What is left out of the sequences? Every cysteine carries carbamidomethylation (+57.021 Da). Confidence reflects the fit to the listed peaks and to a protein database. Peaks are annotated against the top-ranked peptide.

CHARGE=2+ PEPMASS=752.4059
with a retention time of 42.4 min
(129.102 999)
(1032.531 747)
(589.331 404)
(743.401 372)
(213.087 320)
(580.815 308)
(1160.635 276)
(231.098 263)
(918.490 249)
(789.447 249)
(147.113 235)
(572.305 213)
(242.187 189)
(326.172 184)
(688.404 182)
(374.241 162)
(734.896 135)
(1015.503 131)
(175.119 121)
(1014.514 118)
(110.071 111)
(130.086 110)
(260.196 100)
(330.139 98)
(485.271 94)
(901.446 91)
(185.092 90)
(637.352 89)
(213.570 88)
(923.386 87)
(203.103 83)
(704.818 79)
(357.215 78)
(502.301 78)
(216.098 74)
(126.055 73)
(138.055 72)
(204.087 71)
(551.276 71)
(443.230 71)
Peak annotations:
y1 +K 147.113
y2 +L 260.196
y3 +N 374.241
y4 +Q 502.301
y5 +S 589.331
y6 +V 688.404
y7 +T 789.447
y8 +E 918.490
y9 +N 1032.531
y10 +K 1160.635
y10++ 580.815
y11++ +L 637.352
b2 +ET 231.098
y1-H2O 129.102
y1-NH3 130.086
y2-H2O 242.187
y3-NH3 357.215
y4-NH3 485.271
y5-NH3 572.305
y9-H2O 1014.514
y9-NH3 1015.503
b2-H2O 213.087
b3-H2O 326.172
a2 203.103
precursor-H2O++ 743.401
int. SQ 216.098
int. SQN 330.139
Match: ETLKNETVSQNLK 99%
Modifications: none; Calculated mass: 1502.7940 Da; Mass error: +2.1 ppm; Explained intensity: 85%; Order taken from the database: E1-T2

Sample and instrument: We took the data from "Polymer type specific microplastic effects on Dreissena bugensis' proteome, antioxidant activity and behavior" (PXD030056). Sample origin: Dreissena rostriformis bugensis. The sample: material: digestive gland. Proteins were proteolysed with trypsin. The mass spectrometer was Q Exactive HF-X.